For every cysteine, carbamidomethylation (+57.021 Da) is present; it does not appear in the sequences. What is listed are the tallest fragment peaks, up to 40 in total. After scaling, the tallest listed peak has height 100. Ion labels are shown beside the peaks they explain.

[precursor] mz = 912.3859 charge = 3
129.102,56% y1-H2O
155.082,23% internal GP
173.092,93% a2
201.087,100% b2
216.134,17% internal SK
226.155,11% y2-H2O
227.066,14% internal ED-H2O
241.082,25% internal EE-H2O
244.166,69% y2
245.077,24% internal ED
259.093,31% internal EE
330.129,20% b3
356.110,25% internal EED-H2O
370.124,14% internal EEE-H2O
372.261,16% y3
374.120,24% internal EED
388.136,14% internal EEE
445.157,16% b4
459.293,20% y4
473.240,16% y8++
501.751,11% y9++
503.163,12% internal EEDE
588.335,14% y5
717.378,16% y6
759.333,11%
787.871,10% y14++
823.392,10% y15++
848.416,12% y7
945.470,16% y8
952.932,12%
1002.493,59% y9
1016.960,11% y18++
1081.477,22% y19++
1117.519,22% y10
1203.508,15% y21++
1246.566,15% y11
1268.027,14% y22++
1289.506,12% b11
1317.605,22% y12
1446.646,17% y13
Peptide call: AEEDEEEEEAKEAEDGPMEESKPK [99%]
Mods: none
Formula: C110H171N27O52S
Monoisotopic mass: 2734.1287 Da
Precursor mass error: +2.6 ppm
Intensity explained: 98%
Source protein: Troponin T, cardiac muscle (TNNT2, P45379)
Protein's organism: Homo sapiens

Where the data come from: The biological source of the sample is Homo sapiens. Experimental condition: clinical group: histologically normal; time: fetal; material: heart; extract: basic reversed-phase peptide fractionation; method: basic reversed-phase fractionation, LTQ Orbitrap Elite; fraction: 20. The digestion used trypsin. The fragments were produced by HCD.